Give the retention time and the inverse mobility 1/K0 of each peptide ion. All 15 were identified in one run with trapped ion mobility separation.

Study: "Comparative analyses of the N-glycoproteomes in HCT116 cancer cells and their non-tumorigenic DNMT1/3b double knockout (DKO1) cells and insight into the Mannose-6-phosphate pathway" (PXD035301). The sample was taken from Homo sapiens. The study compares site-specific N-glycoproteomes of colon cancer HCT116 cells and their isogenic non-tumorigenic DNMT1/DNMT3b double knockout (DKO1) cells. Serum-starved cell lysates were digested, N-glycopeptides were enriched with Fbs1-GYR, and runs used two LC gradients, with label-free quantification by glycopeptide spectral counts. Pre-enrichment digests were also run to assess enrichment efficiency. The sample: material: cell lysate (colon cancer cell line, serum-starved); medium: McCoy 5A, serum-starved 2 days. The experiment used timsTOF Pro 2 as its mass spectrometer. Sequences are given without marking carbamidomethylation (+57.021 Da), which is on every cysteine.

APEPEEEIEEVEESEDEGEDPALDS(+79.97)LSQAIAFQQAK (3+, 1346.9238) RT 95.4 min; 1/K0 = 1.215
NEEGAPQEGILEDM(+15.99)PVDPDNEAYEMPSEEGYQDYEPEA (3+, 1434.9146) RT 82.0 min; 1/K0 = 1.172
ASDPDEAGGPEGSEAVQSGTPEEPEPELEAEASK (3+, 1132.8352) RT 51.3 min; 1/K0 = 1.043
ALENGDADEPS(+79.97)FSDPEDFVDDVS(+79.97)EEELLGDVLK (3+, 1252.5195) RT 101.6 min; 1/K0 = 1.093
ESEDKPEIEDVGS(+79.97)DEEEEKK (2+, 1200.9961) RT 26.8 min; 1/K0 = 1.223
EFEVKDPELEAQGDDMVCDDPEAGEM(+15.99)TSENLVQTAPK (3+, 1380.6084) RT 68.5 min; 1/K0 = 1.179
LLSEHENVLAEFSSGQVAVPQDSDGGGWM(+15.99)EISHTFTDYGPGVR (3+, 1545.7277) RT 88.7 min; 1/K0 = 1.244
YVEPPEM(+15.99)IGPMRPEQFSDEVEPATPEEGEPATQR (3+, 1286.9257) RT 66.1 min; 1/K0 = 1.123
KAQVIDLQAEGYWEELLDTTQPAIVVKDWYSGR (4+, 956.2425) RT 97.1 min; 1/K0 = 0.934
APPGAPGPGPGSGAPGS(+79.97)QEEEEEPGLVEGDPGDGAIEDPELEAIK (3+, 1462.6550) RT 81.3 min; 1/K0 = 1.190
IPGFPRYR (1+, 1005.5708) RT 60.4 min; 1/K0 = 1.029
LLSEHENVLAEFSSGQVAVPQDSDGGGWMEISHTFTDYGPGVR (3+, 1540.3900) RT 92.5 min; 1/K0 = 1.244
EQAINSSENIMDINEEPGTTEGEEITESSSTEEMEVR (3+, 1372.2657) RT 72.0 min; 1/K0 = 1.207
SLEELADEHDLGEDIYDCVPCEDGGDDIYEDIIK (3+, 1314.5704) RT 90.7 min; 1/K0 = 1.144
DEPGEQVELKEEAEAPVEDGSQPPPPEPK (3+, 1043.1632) RT 49.8 min; 1/K0 = 1.040